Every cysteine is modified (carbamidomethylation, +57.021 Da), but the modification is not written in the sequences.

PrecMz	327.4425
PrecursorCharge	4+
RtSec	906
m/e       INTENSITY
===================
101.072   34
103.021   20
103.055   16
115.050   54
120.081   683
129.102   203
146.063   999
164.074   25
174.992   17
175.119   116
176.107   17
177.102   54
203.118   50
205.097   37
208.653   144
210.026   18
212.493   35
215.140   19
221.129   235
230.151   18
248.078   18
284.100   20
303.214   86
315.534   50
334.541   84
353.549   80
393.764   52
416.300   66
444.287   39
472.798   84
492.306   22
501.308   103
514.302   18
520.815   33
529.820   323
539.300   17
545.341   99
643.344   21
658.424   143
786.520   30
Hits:
#1 TFGGGTKLEIKR [very high]
Monoisotopic mass: 1305.7405 Da
Matched intensity: 63%
Bonds covered: 10 of 11
Neutral mass: 1305.741 Da
Order taken from the database: T1-F2
Peak identities:
int. GG: 115.05
imm F: 120.08
y1: 175.12
int. FG-CO: 177.10
int. FG: 205.10
y3++: 208.65
a2: 221.13
int. TK: 230.15
y2: 303.21
y8+++: 315.53
y9+++: 334.54
y10+++: 353.55
y6++: 393.76
y3: 416.30
y7++: 444.29
y8++: 472.80
y9-H2O++: 492.31
y9++: 501.31
y10-H2O++: 520.82
y10++: 529.82
y4: 545.34
y5: 658.42
y6: 786.52

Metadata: Species sampled: Homo sapiens. Proteolysis: trypsin. Peptides were fragmented with HCD and the spectra were recorded on LTQ Orbitrap Elite.